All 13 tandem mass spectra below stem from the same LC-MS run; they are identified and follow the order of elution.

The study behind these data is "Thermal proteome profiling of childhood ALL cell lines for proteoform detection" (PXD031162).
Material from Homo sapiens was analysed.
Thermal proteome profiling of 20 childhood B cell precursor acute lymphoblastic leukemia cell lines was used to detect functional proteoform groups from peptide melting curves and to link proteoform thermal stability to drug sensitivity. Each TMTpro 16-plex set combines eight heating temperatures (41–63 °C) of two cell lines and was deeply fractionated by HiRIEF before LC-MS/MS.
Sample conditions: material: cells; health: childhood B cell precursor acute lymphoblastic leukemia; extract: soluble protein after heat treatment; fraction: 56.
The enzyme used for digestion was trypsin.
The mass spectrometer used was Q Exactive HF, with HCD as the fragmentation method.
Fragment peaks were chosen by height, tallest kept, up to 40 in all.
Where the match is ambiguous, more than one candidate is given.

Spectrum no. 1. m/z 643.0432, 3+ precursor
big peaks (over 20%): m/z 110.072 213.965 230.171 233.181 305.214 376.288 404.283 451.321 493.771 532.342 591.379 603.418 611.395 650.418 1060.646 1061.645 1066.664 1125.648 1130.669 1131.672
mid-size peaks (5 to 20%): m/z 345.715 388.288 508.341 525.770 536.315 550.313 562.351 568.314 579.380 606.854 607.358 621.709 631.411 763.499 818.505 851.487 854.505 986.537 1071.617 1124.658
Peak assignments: 305.214 is whole tag, 451.321 is y1, 525.770 is b6(2+), 562.351 is y2-NH3, 579.380 is y2, 650.418 is y3, 763.499 is y4, 986.537 is b6-CH4SO
Peptide matches: {"[TMTpro]-RQEM[Oxidation]ANILAQK[TMTpro] isolated at M+1": "confident"}

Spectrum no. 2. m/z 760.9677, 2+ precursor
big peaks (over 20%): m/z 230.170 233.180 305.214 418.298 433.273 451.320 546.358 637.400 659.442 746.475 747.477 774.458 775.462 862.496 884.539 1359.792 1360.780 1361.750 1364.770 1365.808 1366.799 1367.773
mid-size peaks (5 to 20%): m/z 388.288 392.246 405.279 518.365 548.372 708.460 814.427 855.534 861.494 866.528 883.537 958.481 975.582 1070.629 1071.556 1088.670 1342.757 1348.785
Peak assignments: 305.214 is whole tag, 405.279 is a1, 433.273 is b1, 451.320 is y1, 518.365 is a2, 546.358 is b2, 637.400 is y2, 659.442 is b3, 746.475 is b4, 747.477 is b4 iso1, 774.458 is y3, 775.462 is y3 iso1, 855.534 is a5, 861.494 is y4, 862.496 is y4 iso1, 883.537 is b5, 884.539 is b5 iso1, 1070.629 is y6-NH3
Peptide matches: {"[TMTpro]-QIISHWK[TMTpro] isolated at M+1": "probable"}

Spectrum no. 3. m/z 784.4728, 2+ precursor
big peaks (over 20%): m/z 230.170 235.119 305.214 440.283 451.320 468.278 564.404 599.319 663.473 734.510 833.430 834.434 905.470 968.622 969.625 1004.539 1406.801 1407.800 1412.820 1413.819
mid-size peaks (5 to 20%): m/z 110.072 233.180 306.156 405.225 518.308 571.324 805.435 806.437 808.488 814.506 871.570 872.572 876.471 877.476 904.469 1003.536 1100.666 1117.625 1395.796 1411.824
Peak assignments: 110.072 is immonium H, 235.119 is int(PH), 305.214 is whole tag, 306.156 is int(PHA), 405.225 is int(PHAV), 440.283 is a1, 451.320 is y1, 468.278 is b1, 518.308 is int(PHAVL), 564.404 is y2, 571.324 is a2, 599.319 is b2, 663.473 is y3, 734.510 is y4, 805.435 is a4, 806.437 is a4 iso1, 833.430 is b4, 834.434 is b4 iso1, 871.570 is y5, 872.572 is y5 iso1, 876.471 is a5, 877.476 is a5 iso1, 904.469 is b5, 905.470 is b5 iso1, 968.622 is y6, 969.625 is y6 iso1, 1003.536 is b6, 1004.539 is b6 iso1
Peptide matches: {"[TMTpro]-YMPHAVLK[TMTpro] isolated at M+1": "confident"}

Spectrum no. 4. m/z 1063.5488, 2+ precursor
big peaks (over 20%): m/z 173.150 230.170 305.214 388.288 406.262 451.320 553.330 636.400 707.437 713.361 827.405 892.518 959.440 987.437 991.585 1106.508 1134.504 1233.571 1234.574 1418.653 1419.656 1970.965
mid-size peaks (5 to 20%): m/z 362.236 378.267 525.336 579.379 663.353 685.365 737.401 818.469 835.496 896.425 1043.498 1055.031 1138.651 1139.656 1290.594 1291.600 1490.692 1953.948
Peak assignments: 305.214 is whole tag, 378.267 is a1, 406.262 is b1, 451.320 is y1, 525.336 is a2, 553.330 is b2, 579.379 is y2, 636.400 is y3, 685.365 is a3, 707.437 is y4, 713.361 is b3, 818.469 is y5-NH3, 827.405 is b4, 835.496 is y5, 892.518 is y6, 959.440 is a5, 987.437 is b5, 991.585 is y7, 1106.508 is a6, 1134.504 is b6, 1138.651 is y8, 1139.656 is y8 iso1, 1233.571 is b7, 1234.574 is b7 iso1, 1290.594 is b8, 1291.600 is b8 iso1, 1418.653 is b9, 1419.656 is b9 iso1
Peptide matches: {"[TMTpro]-TFC[Carbamidomethyl]NC[Carbamidomethyl]FVGQAGQK[TMTpro] isolated at M+1": "confident"}

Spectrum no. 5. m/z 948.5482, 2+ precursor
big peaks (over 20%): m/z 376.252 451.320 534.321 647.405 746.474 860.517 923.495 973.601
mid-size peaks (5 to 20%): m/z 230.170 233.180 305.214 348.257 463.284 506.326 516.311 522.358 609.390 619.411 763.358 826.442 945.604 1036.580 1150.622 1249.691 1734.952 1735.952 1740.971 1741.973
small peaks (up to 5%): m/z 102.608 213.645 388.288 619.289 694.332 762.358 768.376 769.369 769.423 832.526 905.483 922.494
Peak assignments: 305.214 is whole tag, 348.257 is a1, 376.252 is b1, 451.320 is y1, 463.284 is b2, 506.326 is a3, 516.311 is b3-H2O, 522.358 is y2, 534.321 is b3, 609.390 is y3, 619.411 is a4, 647.405 is b4, 746.474 is b5, 769.423 is y4, 826.442 is y5, 832.526 is a6, 860.517 is b6, 905.483 is y6-H2O, 923.495 is y6, 945.604 is a7, 973.601 is b7, 1036.580 is y7, 1150.622 is y8, 1249.691 is y9
Peptide matches: {"[TMTpro]-ASAIVNLPGC[Carbamidomethyl]SAK[TMTpro]": "confident"}

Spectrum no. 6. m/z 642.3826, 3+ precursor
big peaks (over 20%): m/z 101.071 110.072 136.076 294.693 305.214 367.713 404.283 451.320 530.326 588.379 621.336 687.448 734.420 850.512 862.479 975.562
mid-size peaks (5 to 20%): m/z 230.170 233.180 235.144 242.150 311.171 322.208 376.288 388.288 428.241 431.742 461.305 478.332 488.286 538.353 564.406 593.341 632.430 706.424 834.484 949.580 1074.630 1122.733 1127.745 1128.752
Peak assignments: 101.071 is immonium Q, 110.072 is immonium H, 136.076 is immonium Y, 242.150 is int(IQ), 294.693 is y2(2+), 305.214 is whole tag, 376.288 is a1, 404.283 is b1, 451.320 is y1, 461.305 is b2, 588.379 is y2, 593.341 is a3, 621.336 is b3, 687.448 is y3, 706.424 is a4, 734.420 is b4, 834.484 is a5, 850.512 is y4, 862.479 is b5, 949.580 is y5, 975.562 is b6, 1074.630 is b7
Peptide matches: {"[TMTpro]-VGC[Carbamidomethyl]IQIVYVHK[TMTpro] isolated at M+1": "confident"}

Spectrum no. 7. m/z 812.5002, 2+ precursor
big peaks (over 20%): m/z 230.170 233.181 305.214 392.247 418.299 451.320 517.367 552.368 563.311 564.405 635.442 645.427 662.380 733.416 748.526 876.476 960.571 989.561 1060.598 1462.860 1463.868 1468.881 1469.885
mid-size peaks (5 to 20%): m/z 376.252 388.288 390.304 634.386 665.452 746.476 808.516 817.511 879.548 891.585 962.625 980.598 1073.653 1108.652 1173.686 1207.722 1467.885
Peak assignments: 305.214 is whole tag, 392.247 is b1, 451.320 is y1, 563.311 is b3, 564.405 is y2, 634.386 is a4, 635.442 is y3, 662.380 is b4, 733.416 is b5, 748.526 is y4, 876.476 is b6, 891.585 is y5, 962.625 is y6, 989.561 is b7, 1060.598 is b8, 1173.686 is b9
Peptide matches: {"[TMTpro]-SGNVAE[Methyl]LALK[TMTpro]": "probable"}

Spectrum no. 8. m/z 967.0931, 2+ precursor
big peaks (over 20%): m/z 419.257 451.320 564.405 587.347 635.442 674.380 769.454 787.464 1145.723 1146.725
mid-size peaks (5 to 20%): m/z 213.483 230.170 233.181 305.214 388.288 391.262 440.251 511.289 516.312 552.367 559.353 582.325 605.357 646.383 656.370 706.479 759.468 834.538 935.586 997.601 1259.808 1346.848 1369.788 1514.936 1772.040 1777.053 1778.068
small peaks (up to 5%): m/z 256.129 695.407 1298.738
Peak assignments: 256.129 is int(PAS), 305.214 is whole tag, 391.262 is a1, 419.257 is b1, 440.251 is int(PLTQ), 451.320 is y1, 511.289 is int(PLTQA), 516.312 is b2, 559.353 is a3, 564.405 is y2, 582.325 is int(PLTQAA), 587.347 is b3, 635.442 is y3, 646.383 is a4, 656.370 is b4-H2O, 674.380 is b4, 706.479 is y4, 759.468 is a5, 769.454 is b5-H2O, 787.464 is b5, 834.538 is y5, 935.586 is y6, 997.601 is b7, 1145.723 is y8, 1146.725 is y8 iso1
Peptide matches: {"[TMTpro]-NPASLPLTQAALK[TMTpro] isolated at M+1": "confident"}

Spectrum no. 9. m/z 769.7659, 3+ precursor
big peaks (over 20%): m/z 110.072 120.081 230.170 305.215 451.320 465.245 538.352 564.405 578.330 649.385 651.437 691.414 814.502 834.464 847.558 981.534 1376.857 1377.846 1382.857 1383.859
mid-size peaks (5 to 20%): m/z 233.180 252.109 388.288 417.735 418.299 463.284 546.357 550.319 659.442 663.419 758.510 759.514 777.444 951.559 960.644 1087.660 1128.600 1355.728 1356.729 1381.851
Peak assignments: 110.072 is immonium H, 120.081 is immonium F, 305.215 is whole tag, 451.320 is y1, 463.284 is b2, 538.352 is y2, 550.319 is b3, 649.385 is b4, 651.437 is y3, 777.444 is b5, 814.502 is y4, 834.464 is b6, 951.559 is y5, 981.534 is b7, 1128.600 is b8, 1355.728 is b10, 1356.729 is b10 iso1
Peptide matches: {"[TMTpro]-SASVQGFFLNHYLSK[TMTpro] isolated at M+1": "confident"}

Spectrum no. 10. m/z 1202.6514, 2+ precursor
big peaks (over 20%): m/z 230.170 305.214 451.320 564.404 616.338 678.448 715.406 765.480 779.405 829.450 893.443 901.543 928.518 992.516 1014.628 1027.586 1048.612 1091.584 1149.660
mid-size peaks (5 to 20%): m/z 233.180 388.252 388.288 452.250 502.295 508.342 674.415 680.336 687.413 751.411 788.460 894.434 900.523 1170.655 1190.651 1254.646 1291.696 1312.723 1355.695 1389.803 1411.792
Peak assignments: 305.214 is whole tag, 451.320 is y1, 452.250 is b1, 502.295 is b2-CH4SO, 564.404 is y2, 616.338 is b3-CH4SO, 678.448 is y3, 680.336 is b3, 715.406 is b4-CH4SO, 751.411 is a4, 765.480 is y4, 779.405 is b4, 829.450 is b5-CH4SO, 893.443 is b5, 928.518 is b6-CH4SO, 992.516 is b6, 1027.586 is b7-CH4SO, 1048.612 is y6, 1091.584 is b7, 1149.660 is y7, 1190.651 is b8-CH4SO, 1254.646 is b8, 1291.696 is b9-CH4SO, 1312.723 is y8, 1355.695 is b9, 1411.792 is y9
Peptide matches: {"[TMTpro]-M[Oxidation]NNVNVVYTPWSNLK[TMTpro] isolated at M+1": "confident"}

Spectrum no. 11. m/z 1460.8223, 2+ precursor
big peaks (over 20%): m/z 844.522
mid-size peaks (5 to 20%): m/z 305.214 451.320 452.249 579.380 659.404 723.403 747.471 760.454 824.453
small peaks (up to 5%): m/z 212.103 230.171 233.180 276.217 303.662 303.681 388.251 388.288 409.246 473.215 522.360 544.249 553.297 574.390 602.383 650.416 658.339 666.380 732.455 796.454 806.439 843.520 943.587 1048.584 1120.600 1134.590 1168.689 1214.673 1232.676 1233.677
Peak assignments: 212.103 is int(PN), 305.214 is whole tag, 409.246 is int(PPTL), 451.320 is y1, 452.249 is b1, 473.215 is int(PNFN), 522.360 is y2, 544.249 is int(PNFNA), 553.297 is b2, 579.380 is y3, 602.383 is b3-CH4SO, 650.416 is y4, 659.404 is b4-CH4SO, 666.380 is b3, 723.403 is b4, 747.471 is y5, 760.454 is b5-CH4SO, 796.454 is a5, 806.439 is b5-H2O, 824.453 is b5, 844.522 is y6, 943.587 is y7, 1168.689 is b9-CH4SO, 1214.673 is b9-H2O, 1232.676 is b9, 1233.677 is b9 iso1
Peptide matches: {"[TMTpro]-M[Oxidation]TLGTPPTLPNFNALSVPPAGAK[TMTpro] isolated at M+2": "probable"}

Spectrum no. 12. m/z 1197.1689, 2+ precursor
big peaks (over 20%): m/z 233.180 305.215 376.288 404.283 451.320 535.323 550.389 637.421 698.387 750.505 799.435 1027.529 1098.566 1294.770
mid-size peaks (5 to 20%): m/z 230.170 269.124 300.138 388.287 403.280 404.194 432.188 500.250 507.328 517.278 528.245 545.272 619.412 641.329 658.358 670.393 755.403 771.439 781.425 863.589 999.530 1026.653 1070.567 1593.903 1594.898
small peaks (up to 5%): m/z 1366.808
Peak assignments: 269.124 is int(PGN), 300.138 is int(PMA), 305.215 is whole tag, 376.288 is a1, 404.283 is b1, 432.188 is int(PGNY), 451.320 is y1, 507.328 is a2, 535.323 is b2, 545.272 is int(PGNYL), 550.389 is y2, 619.412 is y3-H2O, 637.421 is y3, 658.358 is int(PGNYLI), 670.393 is a3, 698.387 is b3, 750.505 is y4, 771.439 is a4, 781.425 is b4-H2O, 799.435 is b4, 863.589 is y5, 999.530 is a6, 1026.653 is y6, 1027.529 is b6, 1070.567 is a7, 1098.566 is b7, 1294.770 is y9, 1593.903 is y12, 1594.898 is y12 iso1
Peptide matches: {"[TMTpro]-VMYTPMAPGNYLISVK[TMTpro] isolated at M+1": "confident"}

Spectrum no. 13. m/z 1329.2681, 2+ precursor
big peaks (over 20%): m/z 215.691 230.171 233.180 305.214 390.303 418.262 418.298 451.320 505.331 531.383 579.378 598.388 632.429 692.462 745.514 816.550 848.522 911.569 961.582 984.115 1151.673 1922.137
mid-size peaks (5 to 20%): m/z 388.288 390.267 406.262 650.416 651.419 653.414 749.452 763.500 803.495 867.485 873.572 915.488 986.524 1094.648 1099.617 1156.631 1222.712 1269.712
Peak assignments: 305.214 is whole tag, 390.303 is a1, 418.298 is b1, 451.320 is y1, 505.331 is b2, 579.378 is y2, 692.462 is y3, 749.452 is b4, 848.522 is b5
Peptide matches: {"[TMTpro]-LSPFVLSAGSGSPSATSILQK[TMTpro] isolated at M+2": "probable"}